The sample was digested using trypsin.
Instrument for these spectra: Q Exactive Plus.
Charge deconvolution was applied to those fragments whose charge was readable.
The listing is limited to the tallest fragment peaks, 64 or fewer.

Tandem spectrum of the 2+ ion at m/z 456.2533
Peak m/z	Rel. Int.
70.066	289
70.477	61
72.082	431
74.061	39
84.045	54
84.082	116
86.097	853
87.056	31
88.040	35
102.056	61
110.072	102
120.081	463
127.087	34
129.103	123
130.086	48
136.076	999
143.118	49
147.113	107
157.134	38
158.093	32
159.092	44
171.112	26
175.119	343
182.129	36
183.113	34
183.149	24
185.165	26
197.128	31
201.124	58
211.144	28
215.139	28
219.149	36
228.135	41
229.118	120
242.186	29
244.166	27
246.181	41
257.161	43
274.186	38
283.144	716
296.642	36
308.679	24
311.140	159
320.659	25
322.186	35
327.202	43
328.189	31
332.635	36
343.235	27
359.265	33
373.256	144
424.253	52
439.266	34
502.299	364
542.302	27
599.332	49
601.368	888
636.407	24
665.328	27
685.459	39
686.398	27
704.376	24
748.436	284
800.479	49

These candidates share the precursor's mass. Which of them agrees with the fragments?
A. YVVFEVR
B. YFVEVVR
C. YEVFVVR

B fits best. Match counts for b and y ions: 3 for A, 7 for B and 4 for C.

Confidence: 99%
Marked peaks:
- y1, 175.12
- y2, 274.19
- y3, 373.26
- y4, 502.30
- y5, 601.37
- y6, 748.44
- b2, 311.14
- y1-NH3, 158.09
- y2-NH3, 257.16
- a2, 283.14
- VE-CO internal, 201.12
- VE internal, 229.12
- VEV internal, 328.19
- imm. V, 72.08
- imm. E-H2O, 84.05
- imm. E, 102.06
- imm. F, 120.08
- imm. Y, 136.08